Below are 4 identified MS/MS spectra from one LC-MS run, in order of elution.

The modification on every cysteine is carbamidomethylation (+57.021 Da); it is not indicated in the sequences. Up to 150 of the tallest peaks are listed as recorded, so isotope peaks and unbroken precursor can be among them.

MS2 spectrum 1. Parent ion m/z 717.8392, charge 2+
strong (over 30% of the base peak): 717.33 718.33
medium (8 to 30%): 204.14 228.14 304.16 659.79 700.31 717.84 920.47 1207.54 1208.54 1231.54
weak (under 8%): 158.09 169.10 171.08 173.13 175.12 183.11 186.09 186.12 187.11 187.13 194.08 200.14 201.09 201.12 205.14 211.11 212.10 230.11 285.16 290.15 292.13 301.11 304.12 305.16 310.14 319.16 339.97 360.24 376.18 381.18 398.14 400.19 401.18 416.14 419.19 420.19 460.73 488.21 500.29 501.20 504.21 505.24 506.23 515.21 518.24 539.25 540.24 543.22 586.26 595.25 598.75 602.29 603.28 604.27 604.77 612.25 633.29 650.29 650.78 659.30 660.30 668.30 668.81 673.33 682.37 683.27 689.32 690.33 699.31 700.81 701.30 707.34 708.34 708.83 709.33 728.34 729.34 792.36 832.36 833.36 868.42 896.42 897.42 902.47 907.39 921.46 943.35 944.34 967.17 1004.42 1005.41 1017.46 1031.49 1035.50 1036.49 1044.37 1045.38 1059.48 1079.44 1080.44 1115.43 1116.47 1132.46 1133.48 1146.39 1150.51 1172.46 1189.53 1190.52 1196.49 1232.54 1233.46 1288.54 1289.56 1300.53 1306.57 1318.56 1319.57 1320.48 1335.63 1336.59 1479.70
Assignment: VQGDDGRPAYGDGK
Confidence: 99%
Runners-up: none close
Chemical formula: C59H91N19O23 | Precursor error: +7.2 ppm | Observed mass: 1433.664 Da
What each peak is: int(QG-CO) 158.09, int(PA) 169.10, int(QG) 186.09, y2-H2O 186.12, y2-NH3 187.11, y2-H2O 13C 187.13, a2 200.14, y2 204.14, y2 13C 205.14, b2-NH3 211.11, b2 228.14, b3 285.16, int(AYG) 292.13, int(QGD) 301.11, y3 319.16, y4 376.18, b4 400.19, int(QGDD) 416.14, y9(2+) 460.73, b5 515.21, y10(2+) 518.24, y5 539.25, y12(2+) 604.27, y12(2+) 13C 604.77, y13-H2O(2+) 659.30, y13-NH3(2+) 659.79, y13-NH3(2+) 13C 660.30, y13(2+) 668.30, y13(2+) 13C 668.81, y7-H2O 689.32, y7 707.34, y7 13C 708.34, precursor-H2O(2+) 708.83, precursor-H2O(2+) 13C 709.33, precursor(2+) 717.84, b7 728.34, b7 13C 729.34, b9 896.42, b9 13C 897.42, y9-H2O 902.47, y9 920.47, y10-H2O 1017.46, y10 1035.50, b10 1059.48, y11-NH3 1133.48, y11 1150.51, y12-H2O 1189.53, y12-NH3 1190.52, y12 1207.54, y12 13C 1208.54, b12 1231.54, b12 13C 1232.54, b13 1288.54, y13-NH3 1318.56, y13-NH3 13C 1319.57

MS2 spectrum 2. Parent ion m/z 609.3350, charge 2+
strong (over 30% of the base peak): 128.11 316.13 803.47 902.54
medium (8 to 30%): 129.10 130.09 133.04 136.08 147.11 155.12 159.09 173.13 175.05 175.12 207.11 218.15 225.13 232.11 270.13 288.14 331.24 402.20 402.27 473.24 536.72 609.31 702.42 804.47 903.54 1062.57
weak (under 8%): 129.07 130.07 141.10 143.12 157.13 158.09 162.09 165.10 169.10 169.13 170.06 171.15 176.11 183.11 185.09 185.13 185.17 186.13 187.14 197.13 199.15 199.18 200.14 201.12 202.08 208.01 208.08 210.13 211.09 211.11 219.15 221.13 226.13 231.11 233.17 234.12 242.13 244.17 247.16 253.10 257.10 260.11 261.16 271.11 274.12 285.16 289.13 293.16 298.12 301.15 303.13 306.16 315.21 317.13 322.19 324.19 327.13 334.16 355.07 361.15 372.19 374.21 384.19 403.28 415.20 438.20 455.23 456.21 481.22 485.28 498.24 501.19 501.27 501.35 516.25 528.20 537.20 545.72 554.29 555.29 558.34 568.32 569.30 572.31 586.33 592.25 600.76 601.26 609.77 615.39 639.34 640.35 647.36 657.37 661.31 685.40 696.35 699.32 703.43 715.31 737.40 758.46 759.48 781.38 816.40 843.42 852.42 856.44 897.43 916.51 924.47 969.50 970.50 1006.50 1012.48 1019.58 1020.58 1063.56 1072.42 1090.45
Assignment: [+42.0106]-LCVTSNVALAK
Confidence: 85%
Runners-up: none close
Chemical formula: C52H92N14O17S | Precursor error: +5.7 ppm | Organism: Bombyx mori | Observed mass: 1216.655 Da
What each peak is: a1 128.11, y1-H2O 129.10, y1-NH3 130.09, C(cam) immonium 133.04, y1 147.11, int(AL-CO) 157.13, int(AL) 185.13, y2-H2O 200.14, y2-NH3 201.12, int(SN) 202.08, y2 218.15, y2 13C 219.15, int(CV-CO) 232.11, int(CV) 260.11, int(NVA) 285.16, a2 288.14, b2-H2O 298.12, int(SNV) 301.15, int(TSN) 303.13, b2 316.13, y3 331.24, int(SNVA) 372.19, int(VTSN) 402.20, y4 402.27, y4 13C 403.28, b3 415.20, b4-H2O 498.24, y5 501.35, b4 516.25, y6 615.39, b6-H2O 699.32, y7 702.42, y7 13C 703.43, y8 803.47, y8 13C 804.47, b7 816.40, y9 902.54, y9 13C 903.54, y10 1062.57, y10 13C 1063.56

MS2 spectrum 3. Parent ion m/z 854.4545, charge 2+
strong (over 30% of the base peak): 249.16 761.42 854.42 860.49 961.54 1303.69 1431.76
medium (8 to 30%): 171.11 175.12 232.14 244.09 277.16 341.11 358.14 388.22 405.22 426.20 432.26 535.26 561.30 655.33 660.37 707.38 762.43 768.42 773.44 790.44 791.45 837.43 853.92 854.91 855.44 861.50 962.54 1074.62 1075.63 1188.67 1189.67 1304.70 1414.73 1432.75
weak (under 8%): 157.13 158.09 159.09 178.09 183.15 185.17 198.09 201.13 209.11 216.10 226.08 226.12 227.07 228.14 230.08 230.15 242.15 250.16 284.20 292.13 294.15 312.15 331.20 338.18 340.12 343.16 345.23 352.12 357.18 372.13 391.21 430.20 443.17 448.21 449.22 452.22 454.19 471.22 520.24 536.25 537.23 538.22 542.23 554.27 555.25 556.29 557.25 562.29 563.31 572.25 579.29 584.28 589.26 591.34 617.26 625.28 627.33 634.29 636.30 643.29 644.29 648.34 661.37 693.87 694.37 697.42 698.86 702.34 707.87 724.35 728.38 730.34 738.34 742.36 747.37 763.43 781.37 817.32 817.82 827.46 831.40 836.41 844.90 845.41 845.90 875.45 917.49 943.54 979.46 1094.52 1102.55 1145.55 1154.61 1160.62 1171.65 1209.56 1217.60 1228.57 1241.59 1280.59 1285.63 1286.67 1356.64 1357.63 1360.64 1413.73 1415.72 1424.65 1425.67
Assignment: YIQDNLTVTVESLGR
Confidence: 99%
Runners-up: none close
Chemical formula: C74H122N20O26 | Precursor error: +6.2 ppm | Organism: Bombyx mori | Observed mass: 1706.894 Da
What each peak is: y1-NH3 158.09, int(LG) 171.11, y1 175.12, int(TV) 201.13, int(NL) 228.14, int(DN) 230.08, y2 232.14, int(IQ) 242.15, int(QD) 244.09, a2 249.16, a2 13C 250.16, b2 277.16, int(DNL) 343.16, y3 345.23, int(IQD) 357.18, int(QDN) 358.14, b3 405.22, y4 432.26, y5 561.30, b5-NH3 617.26, b5 634.29, y6 660.37, y13-H2O(2+) 707.38, y13-H2O(2+) 13C 707.87, b6-NH3 730.34, b6 747.37, y7 761.42, y7 13C 762.43, y7 13C2 763.43, b7-NH3 831.40, y8 860.49, y8 13C 861.50, y9-H2O 943.54, y9 961.54, y9 13C 962.54, y10 1074.62, y10 13C 1075.63, y11-NH3 1171.65, y11 1188.67, y11 13C 1189.67, y12-NH3 1286.67, y12 1303.69, y12 13C 1304.70, y13-H2O 1413.73, y13-NH3 1414.73, y13 1431.76, y13 13C 1432.75

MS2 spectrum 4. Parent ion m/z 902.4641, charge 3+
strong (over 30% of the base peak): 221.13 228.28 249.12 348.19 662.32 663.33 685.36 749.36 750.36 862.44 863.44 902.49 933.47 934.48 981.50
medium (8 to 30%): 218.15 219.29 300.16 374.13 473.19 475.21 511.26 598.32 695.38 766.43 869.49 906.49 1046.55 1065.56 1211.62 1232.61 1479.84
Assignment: TFVYLAASASAEFIADIALSPM[+15.9949]EAAK isolated at M+2
Confidence: 90%
Runners-up: TFVYLAASASAEFIADIALSP[+15.9949]MEAAK isolated at M+2 [5%]
The fragments leave the site open.
Chemical formula: C123H191N27O39S | Organism: Bombyx mori | Observed mass: 2704.370 Da (M+2 peak)
What each peak is (best match): y2 218.15, a2 221.13, b2 249.12, int(IAD) 300.16, b3 348.19, b4 511.26, y6-CH4SO 598.32, y6 662.32, y6 13C 663.33, y7-CH4SO 685.36, b6 695.38, y7 749.36, y7 13C 750.36, b7 766.43, y8 862.44, b9-H2O 906.49, y9 933.47, y9 13C 934.48, y10 1046.55, b12 1211.62, y12 1232.61

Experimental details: Species sampled: Bombyx mori. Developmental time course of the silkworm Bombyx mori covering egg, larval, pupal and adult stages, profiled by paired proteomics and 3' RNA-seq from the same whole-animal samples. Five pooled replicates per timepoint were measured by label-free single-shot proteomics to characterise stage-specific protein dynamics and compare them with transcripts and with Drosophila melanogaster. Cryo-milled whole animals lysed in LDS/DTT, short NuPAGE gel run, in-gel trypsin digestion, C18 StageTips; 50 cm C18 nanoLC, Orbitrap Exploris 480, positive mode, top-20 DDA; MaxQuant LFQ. Recorded for this sample: material: whole animal; time: egg, freshly laid (white); stage: egg. Digestion protease: trypsin. Recorded with HCD fragmentation (instrument: Orbitrap Exploris 480).